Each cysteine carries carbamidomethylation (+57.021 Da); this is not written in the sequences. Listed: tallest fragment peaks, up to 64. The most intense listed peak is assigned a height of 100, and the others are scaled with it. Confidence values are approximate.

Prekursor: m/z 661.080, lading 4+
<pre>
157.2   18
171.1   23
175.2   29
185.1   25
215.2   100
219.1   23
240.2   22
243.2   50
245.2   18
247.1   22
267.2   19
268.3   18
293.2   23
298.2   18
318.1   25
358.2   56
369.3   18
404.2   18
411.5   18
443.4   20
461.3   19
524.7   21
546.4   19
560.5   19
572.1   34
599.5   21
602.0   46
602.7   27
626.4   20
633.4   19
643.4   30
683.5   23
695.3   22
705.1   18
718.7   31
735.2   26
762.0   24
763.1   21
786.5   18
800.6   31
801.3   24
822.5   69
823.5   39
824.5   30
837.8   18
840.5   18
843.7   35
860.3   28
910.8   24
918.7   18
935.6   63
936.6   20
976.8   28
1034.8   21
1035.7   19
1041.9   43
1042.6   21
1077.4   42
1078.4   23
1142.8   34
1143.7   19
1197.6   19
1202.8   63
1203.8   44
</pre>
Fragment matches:
m/z 175.2: y1
m/z 822.5: y6
m/z 935.6: y7
m/z 1034.8: y8
m/z 1202.8: y10
m/z 735.2: y12++
m/z 860.3: y14++
m/z 1041.9: y17++
m/z 1077.4: y18++
m/z 718.7: y18+++
m/z 1142.8: y19++
m/z 800.6: y20+++
m/z 843.7: y21+++
m/z 243.2: b2
m/z 358.2: b3
m/z 157.2: y1-H2O
m/z 215.2: a2
m/z 910.8: y15++ or b16++
m/z 823.5: y6 iso1
m/z 936.6: y7 iso1
m/z 1203.8: y10 iso1
Proposed peptide: IEDMAMMTHLHEPAVLYNLKER (confident)
Mods: none
Monoisotopic mass: 2640.2862 Da
Precursor neutral mass: 2640.291 Da
Order not fixed by the main ion series: M6-T8, H9-L10, H11-E12, P13-A14, Y17-E21

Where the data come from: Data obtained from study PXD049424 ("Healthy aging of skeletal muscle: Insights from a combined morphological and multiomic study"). Taxon: Homo sapiens. Sample details: material: skeletal muscle biopsy; clinical group: healthy (no neuromuscular disorder); extract: whole tissue protein lysate, tryptic digest. Cleavage enzyme: trypsin. Fragmentation: HCD; instrument: Orbitrap Fusion Lumos. Fragment masses are of low resolution, good to about 0.5 m/z.